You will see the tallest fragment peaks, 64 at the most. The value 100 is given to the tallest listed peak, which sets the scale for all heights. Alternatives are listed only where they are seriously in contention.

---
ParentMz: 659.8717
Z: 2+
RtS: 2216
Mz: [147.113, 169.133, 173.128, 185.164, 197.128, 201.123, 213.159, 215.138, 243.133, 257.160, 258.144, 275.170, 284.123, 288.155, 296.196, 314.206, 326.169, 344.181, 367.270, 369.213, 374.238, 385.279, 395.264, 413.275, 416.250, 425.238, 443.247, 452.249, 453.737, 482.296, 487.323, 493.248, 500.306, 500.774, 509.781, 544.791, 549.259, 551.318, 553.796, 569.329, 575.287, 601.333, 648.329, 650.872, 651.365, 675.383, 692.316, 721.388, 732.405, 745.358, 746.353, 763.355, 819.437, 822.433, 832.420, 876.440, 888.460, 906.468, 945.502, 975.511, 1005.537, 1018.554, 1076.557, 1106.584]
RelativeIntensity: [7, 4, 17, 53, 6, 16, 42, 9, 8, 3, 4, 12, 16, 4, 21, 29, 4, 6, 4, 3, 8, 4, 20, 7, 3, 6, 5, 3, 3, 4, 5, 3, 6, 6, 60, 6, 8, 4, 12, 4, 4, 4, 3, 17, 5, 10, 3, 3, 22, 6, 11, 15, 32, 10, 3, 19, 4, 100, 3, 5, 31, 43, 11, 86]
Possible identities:
1. VITVSSGGMLVQK (99%)
PTMs: none
Molecular formula: C57H103N15O18S
Precursor error: -2.9 ppm
Measured neutral mass: 1317.729 Da
What each peak is:
906.47 y(9)
1106.58 y(11)
185.16 a(2)
213.16 b(2)
819.44 y(8)
1005.54 y(10)
314.21 b(3)
732.41 y(7)
296.20 b(3)-H2O
395.26 b(4)-H2O
650.87 precursor-H2O 2+
173.13 internal-TV-CO
201.12 internal-TV
553.80 y(11) 2+
275.17 y(2)
675.38 y(6)
215.14 internal-IT
374.24 y(3)
413.28 b(4)
147.11 y(1)
197.13 internal-IT-H2O
544.79 y(11)-H2O 2+
500.31 b(5)
487.32 y(4)
288.16 internal-TVS
482.30 b(5)-H2O
385.28 a(4)
888.46 y(9)-H2O
569.33 b(6)-H2O
601.33 y(5)-NH3
258.14 y(2)-NH3
832.42 b(9)
945.50 b(10)
453.74 y(9) 2+
257.16 y(2)-H2O

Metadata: Sample details: run type: standard. Frag. method: HCD. Origin: chemical peptide synthesis.